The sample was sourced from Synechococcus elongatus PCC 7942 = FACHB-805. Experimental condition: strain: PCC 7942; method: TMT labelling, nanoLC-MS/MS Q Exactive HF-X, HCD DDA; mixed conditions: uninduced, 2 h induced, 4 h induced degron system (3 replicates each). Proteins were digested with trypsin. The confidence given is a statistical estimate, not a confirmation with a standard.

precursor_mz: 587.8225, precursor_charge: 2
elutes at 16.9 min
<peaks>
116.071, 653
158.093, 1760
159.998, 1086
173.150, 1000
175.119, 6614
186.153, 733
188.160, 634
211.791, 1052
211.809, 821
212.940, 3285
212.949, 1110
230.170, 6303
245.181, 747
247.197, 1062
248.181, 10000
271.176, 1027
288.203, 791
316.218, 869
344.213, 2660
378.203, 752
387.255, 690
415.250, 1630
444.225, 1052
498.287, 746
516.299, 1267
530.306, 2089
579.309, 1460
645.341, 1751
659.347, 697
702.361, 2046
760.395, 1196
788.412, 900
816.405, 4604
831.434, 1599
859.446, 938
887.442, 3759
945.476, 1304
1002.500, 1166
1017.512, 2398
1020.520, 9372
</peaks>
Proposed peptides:
#1 [+229.1629]-NATEGNAIR (99%)
Modifications: a TMT 6/10/11-plex tag on the N-terminus
Mass error: -0.0 ppm
Explained intensity: 54%
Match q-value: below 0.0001
Source protein: 2,3-bisphosphoglycerate-independent phosphoglycerate mutase (gpmI, Q31R18)
Location: 21-29
Observed mass: 1173.630 Da
Order not shown by the fragments: none
Fragment annotation:
ion	m/z
y1-NH3	158.093
y1	175.119
whole tag	230.170
y2-NH3	271.176
y2	288.203
a1	316.218
b1	344.213
a2	387.255
b2	415.250
b3-H2O	498.287
b3	516.299
y5	530.306
precursor-NH3 2+	579.309
b4	645.341
y6	659.347
b5	702.361
y7	760.395
a6	788.412
b6	816.405
y8	831.434
a7	859.446
b7	887.442